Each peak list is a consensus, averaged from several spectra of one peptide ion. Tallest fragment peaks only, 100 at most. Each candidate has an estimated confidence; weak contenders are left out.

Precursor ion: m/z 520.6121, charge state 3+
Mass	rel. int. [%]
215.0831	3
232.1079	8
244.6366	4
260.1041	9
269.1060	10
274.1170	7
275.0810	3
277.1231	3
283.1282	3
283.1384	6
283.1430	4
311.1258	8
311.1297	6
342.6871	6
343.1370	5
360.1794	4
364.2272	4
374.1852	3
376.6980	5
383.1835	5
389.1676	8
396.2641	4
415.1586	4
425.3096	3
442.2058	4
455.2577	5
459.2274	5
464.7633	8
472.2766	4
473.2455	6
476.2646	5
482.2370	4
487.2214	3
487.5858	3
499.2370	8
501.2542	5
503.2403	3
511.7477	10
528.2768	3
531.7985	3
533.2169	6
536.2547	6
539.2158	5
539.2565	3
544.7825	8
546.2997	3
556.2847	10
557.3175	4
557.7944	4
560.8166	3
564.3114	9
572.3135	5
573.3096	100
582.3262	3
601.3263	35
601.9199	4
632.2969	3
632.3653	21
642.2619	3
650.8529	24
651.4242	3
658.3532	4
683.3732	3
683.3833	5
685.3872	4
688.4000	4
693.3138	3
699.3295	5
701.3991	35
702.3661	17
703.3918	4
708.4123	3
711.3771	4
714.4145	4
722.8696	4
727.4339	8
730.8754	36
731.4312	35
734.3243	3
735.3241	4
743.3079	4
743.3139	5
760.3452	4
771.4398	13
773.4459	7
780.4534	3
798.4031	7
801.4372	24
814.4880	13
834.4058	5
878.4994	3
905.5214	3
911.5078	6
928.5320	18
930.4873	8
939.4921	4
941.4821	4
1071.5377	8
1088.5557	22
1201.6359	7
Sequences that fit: {"VC[Carbamidomethyl]VLC[Carbamidomethyl]NLKPVAMR": "secure"}
PTMs: carbamidomethylation on C2 and carbamidomethylation on C5
Elemental formula: C66H118N20O17S3
Monoisotopic mass: 1558.8146 Da
Matched intensity: 47%
Backbone bonds with an ion: 9 of 12
Peak annotations: 232.1079 (a2); 260.1041 (b2); 274.1170 (int LC[Carbamidomethyl]); 275.0810 (int C[Carbamidomethyl]N); 342.6871 (y6-17^2); 459.2274 (y4-17); 464.7633 (y8^2); 476.2646 (y4); 487.2214 (int VLC[Carbamidomethyl]N); 487.5858 (y12^3); 533.2169 (int C[Carbamidomethyl]VLC[Carbamidomethyl]); 544.7825 (y9^2); 556.2847 (y5-17); 573.3096 (y5); 601.3263 (y10^2); 632.2969 (b5); 650.8529 (y11^2); 701.3991 (y6); 730.8754 (y12^2); 814.4880 (y7); 911.5078 (y8-17); 928.5320 (y8); 1071.5377 (y9-17); 1088.5557 (y9); 1201.6359 (y10)

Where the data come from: Organism(s): Zea mays. Fragmentation: CID.